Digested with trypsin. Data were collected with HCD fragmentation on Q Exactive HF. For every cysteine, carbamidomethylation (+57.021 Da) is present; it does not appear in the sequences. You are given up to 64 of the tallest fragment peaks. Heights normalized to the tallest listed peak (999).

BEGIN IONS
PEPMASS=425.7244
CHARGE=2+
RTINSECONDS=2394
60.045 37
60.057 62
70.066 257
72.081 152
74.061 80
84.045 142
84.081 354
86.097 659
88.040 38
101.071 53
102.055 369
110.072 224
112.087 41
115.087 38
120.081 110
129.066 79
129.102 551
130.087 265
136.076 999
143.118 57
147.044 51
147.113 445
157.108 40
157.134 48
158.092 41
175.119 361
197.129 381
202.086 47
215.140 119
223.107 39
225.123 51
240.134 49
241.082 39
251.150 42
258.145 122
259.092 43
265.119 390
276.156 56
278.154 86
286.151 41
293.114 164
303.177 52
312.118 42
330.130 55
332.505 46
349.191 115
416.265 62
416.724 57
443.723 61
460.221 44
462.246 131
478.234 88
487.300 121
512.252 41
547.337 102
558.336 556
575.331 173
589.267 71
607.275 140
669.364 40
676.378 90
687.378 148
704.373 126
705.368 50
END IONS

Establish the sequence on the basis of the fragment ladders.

In neutral form, the 2+ precursor at m/z 425.7244 has a mass of 849.434 Da.

The y series is read from the C-terminus and starts from water plus a proton (19.018):
y1 175.119: +156.101 = R
y2 303.177: +128.058 = Q
y3 416.265: +113.088 = L/I
y4 487.300: +71.035 = A
y5 558.336: +71.036 = A
y6 687.378: +129.042 = E
From the last y ion to the whole peptide (MH+): 163.06 = Y

The peptide in the match is YEAAIQR, at 849.434 Da by calculation. The mass differences alone cannot distinguish L from I.

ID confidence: 0.99
Explained peaks: Y immonium at 136.076 | L/I immonium at 86.097 | y5 at 558.336 | a2 at 265.119 | E immonium at 102.055 | y1 at 175.119 | b2 at 293.114 | y6 at 687.378 | E-H2O immonium at 84.045 | y4 at 487.300 | y3 at 416.265 | prec-H2O++ at 416.724 | Q immonium at 101.071 | y2 at 303.177 | y1-NH3 at 158.092 | R-NH3 immonium at 112.087 | y2-NH3 at 286.151 | y6-H2O at 669.364 | y1-H2O at 157.108